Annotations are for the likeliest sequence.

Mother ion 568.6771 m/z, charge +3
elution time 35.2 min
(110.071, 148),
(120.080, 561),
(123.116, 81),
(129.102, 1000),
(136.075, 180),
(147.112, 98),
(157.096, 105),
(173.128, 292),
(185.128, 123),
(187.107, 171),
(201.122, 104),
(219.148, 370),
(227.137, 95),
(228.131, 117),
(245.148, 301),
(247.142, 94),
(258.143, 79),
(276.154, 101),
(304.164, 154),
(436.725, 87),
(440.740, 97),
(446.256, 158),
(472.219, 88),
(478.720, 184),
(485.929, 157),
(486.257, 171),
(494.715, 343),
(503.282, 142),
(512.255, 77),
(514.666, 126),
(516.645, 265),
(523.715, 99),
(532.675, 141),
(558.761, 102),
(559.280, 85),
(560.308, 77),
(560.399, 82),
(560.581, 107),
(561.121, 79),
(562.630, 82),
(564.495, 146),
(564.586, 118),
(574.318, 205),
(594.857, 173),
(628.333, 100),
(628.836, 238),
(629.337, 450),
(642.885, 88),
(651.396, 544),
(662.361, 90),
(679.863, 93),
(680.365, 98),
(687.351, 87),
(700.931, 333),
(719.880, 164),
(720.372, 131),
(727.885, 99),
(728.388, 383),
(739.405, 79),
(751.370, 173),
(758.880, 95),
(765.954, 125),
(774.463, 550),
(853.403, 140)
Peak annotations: 147.112 y1 +K, 594.857 y10^2, 651.396 y11^2 +L, 700.931 y12^2 +V, 774.463 y13^2 +F, 516.645 y13^3, 157.096 b2 +GV, 304.164 b3 +F, 642.885 y11-NH3^2, 765.954 y13-NH3^2, 129.102 a2, 120.080 imm F
Proposed sequence: GVFVLNKKNKLTQSK
Certainty: 90%
Modified residues: none
Mass error: +0.0 ppm
Protein's organism: Homo sapiens
Order not fixed by the main ion series: G1-V2, N6-S14

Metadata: Sample source (organism): Homo sapiens. Sample details: material: tumor tissue; clinical group: clear cell renal cell carcinoma; extract: HLA class II peptides (Tü39 and L243 immunoprecipitation). Take into account that no protease digestion was applied to these peptides. MS2 spectra: HCD, acquired on LTQ Orbitrap.